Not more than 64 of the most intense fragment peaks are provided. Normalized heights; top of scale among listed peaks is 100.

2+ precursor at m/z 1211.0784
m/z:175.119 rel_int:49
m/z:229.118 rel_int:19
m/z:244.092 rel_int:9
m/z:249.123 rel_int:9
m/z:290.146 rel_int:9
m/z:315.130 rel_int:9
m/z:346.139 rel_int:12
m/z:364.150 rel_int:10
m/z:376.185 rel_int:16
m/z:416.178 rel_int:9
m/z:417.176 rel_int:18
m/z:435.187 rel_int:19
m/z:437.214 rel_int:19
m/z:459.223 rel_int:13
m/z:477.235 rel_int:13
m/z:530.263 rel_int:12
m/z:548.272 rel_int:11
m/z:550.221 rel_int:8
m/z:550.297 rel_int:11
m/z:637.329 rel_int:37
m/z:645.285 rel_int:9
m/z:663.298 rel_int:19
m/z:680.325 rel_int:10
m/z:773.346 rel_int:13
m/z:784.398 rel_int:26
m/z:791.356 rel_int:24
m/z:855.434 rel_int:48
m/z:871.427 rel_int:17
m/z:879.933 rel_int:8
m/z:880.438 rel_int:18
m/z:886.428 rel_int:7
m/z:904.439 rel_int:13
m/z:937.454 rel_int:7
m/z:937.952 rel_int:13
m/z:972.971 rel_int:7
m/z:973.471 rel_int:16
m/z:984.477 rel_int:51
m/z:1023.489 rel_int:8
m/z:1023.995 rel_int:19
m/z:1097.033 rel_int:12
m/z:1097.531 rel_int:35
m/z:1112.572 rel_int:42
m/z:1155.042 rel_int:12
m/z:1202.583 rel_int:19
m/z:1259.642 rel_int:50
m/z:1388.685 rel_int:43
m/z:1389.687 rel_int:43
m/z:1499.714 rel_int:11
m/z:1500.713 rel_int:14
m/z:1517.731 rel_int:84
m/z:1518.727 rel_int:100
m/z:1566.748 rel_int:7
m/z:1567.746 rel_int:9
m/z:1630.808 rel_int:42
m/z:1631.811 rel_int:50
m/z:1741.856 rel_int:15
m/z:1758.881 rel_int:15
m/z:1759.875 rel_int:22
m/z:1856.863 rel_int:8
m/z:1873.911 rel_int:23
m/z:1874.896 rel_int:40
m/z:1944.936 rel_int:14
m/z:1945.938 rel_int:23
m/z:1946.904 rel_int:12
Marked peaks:
y1 175.119
b2 229.118
int(DQ) 244.092
int(FT) 249.123
y2 290.146
int(ADQ) 315.130
int(DFT-H2O) 346.139
int(DFT) 364.150
b3 376.185
int(TADQ) 416.178
int(DFTA) 435.187
y3 437.214
b4-H2O 459.223
b4 477.235
b5-H2O 530.263
b5 548.272
y4 550.297
y5 637.329
b6-H2O 645.285
b6 663.298
b7-H2O 773.346
y6 784.398
b7 791.356
y7 855.434
y14-NH3²⁺ 871.427
y14²⁺ 879.933
b8-H2O 886.428
b8 904.439
y15²⁺ 937.454
y15²⁺ M+1 937.952
y16²⁺ 972.971
y16²⁺ M+1 973.471
y8 984.477
y17²⁺ 1023.489
y17²⁺ M+1 1023.995
y18²⁺ 1097.033
y9 1112.572
y10 1259.642
y11 1388.685
y11 M+1 1389.687
y12-H2O 1499.714
y12-NH3 1500.713
y12 1517.731
y12 M+1 1518.727
y13 1630.808
y13 M+1 1631.811
y14-NH3 1741.856
y14 1758.881
y14 M+1 1759.875
y15-NH3 1856.863
y15 1873.911
y16 1944.936
y16 M+1 1945.938
Possible identities:
  IDFTADQIEEFKEAFSLFDR	99%
Mods: none
Chemical formula: C111H161N25O36
Theoretical neutral mass: 2420.1536 Da
Cleavages seen: 18 of 19
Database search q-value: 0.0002
Protein's organism: Homo sapiens
Precursor neutral mass: 2420.142 Da

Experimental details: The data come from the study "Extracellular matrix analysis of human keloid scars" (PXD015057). Sample origin: Homo sapiens. Experimental condition: material: dermis (de-epithelialized skin); extract: 0.5 M sodium chloride (loosely bound ECM fraction). Protein digestion was performed with trypsin. Instrument | Q Exactive.